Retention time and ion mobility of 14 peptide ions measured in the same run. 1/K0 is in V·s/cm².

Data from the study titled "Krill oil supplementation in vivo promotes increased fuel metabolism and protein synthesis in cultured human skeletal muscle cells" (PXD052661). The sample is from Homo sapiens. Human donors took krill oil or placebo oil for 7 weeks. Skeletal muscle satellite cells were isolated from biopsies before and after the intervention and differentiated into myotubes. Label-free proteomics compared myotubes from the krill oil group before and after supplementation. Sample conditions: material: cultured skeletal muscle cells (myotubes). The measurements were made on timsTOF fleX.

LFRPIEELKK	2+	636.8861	18.0	0.914
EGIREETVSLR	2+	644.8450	15.3	0.886
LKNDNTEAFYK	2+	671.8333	11.2	0.892
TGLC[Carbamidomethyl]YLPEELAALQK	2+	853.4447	44.0	1.018
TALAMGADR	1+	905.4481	12.1	1.271
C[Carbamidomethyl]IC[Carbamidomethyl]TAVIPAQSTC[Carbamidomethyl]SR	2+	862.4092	21.4	0.989
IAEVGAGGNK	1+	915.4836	7.9	1.272
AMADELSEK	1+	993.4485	12.4	1.275
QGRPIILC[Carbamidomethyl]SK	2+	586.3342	11.9	0.861
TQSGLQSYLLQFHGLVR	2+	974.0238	42.1	1.135
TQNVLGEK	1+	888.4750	9.2	1.215
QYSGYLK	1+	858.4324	11.6	1.211
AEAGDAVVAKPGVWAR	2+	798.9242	19.9	1.011
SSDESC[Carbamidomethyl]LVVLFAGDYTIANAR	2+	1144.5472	51.0	1.148